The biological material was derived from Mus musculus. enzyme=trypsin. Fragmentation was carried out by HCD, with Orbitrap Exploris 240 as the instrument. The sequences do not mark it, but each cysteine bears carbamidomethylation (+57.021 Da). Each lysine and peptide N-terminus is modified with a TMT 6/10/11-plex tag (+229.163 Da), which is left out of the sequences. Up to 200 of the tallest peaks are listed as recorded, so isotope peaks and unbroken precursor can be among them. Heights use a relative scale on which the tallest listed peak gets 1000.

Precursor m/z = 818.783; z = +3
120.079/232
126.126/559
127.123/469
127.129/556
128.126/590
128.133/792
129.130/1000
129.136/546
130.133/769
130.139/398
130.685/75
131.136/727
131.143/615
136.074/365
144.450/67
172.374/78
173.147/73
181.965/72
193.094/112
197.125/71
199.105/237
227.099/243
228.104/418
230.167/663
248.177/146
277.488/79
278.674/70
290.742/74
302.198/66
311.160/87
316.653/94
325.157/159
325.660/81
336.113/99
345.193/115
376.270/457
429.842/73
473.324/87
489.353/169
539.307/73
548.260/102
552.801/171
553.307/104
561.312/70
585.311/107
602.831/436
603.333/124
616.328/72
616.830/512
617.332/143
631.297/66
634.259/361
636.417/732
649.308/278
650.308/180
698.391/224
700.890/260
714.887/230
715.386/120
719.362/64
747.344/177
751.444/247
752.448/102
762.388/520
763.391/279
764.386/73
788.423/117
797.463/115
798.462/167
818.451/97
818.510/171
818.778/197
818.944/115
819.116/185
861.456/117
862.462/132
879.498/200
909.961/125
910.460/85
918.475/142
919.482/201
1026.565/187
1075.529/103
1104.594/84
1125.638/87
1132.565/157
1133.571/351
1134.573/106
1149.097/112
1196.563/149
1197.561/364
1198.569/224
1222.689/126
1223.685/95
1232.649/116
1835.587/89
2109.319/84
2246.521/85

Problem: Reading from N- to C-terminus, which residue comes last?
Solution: K, lysine.

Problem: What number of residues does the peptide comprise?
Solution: 15 amino acid residues.

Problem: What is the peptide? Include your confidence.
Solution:
#1 DCEIKQPVFGAN(deam)FIK | very high

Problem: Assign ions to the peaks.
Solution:
ion	m/z
reporter ion	129.130
reporter ion	128.133
reporter ion	130.133
y3	636.417
reporter ion	131.136
intact tag	230.167
reporter ion	131.143
reporter ion	128.126
reporter ion	126.126
reporter ion	127.129
reporter ion	129.136
b6++	616.830
reporter ion	127.123
y1	376.270
reporter ion	130.139
b3	634.259
y4	751.444
immonium F	120.079
b8++	714.887
y6	879.498
parent+++	818.778
y7	1026.565
parent+++ M+1	819.116
b4	747.344
b5++	552.801
y2	489.353
b6++ M+1	617.332
y9	1222.689
b12++	909.961
b8++ M+1	715.386
b9++	788.423
b6	1232.649
b1	345.193
b5++ M+1	553.307
y4 M+1	752.448
y9 M+1	1223.685
y8	1125.638
b12++ M+1	910.460
b5	1104.594

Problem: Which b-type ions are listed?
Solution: b1, b3, b4, b5, b6, b8, b9 and b12.